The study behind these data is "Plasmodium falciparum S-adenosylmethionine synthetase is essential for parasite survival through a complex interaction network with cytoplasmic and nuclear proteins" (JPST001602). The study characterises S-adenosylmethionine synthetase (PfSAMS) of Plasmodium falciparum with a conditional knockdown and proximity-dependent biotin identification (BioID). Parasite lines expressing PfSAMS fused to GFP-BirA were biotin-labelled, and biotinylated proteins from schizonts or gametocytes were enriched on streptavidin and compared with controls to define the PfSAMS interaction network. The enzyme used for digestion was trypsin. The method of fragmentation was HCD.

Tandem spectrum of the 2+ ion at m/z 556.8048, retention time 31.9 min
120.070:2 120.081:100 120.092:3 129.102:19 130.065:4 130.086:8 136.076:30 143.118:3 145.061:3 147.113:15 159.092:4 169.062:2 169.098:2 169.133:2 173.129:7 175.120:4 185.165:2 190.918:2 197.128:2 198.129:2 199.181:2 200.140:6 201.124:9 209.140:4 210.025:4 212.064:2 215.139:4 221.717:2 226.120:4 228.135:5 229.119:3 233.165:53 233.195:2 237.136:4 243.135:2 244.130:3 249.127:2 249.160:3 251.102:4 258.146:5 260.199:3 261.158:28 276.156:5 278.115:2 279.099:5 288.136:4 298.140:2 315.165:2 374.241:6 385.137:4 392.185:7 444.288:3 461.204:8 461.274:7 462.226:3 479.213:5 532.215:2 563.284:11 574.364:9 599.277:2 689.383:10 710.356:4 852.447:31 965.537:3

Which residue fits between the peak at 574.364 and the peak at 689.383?
A gap of 115.019 fits aspartate (D), residue mass 115.027.

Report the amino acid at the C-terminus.
Lysine [K].

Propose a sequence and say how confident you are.
FLYDLSINK
How sure: 99%

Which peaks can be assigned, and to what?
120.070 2 ?
120.081 100 imm. F
120.092 3 ?
129.102 19 y1-H2O
130.065 4 ?
130.086 8 y1-NH3
136.076 30 imm. Y
143.118 3 ?
145.061 3 ?
147.113 15 y1
159.092 4 ?
169.062 2 ?
169.098 2 ?
169.133 2 ?
173.129 7 internal LS-CO
175.120 4 ?
185.165 2 ?
190.918 2 ?
197.128 2 ?
198.129 2 ?
199.181 2 ?
200.140 6 internal IN-CO
201.124 9 internal LS
209.140 4 ?
210.025 4 ?
212.064 2 ?
215.139 4 ?
221.717 2 ?
226.120 4 ?
228.135 5 internal IN
229.119 3 internal DL
233.165 53 a2
233.195 2 ?
237.136 4 ?
243.135 2 ?
244.130 3 y2-NH3
249.127 2 ?
249.160 3 ?
251.102 4 internal YD-CO
258.146 5 ?
260.199 3 ?
261.158 28 b2
276.156 5 ?
278.115 2 ?
279.099 5 internal YD
288.136 4 ?
298.140 2 ?
315.165 2 internal SIN
374.241 6 y3
385.137 4 ?
392.185 7 internal LYD
444.288 3 ?
461.204 8 ?
461.274 7 y4
462.226 3 ?
479.213 5 internal YDLS
532.215 2 ?
563.284 11 ?
574.364 9 y5
599.277 2 ?
689.383 10 y6
710.356 4 ?
852.447 31 b7
965.537 3 y8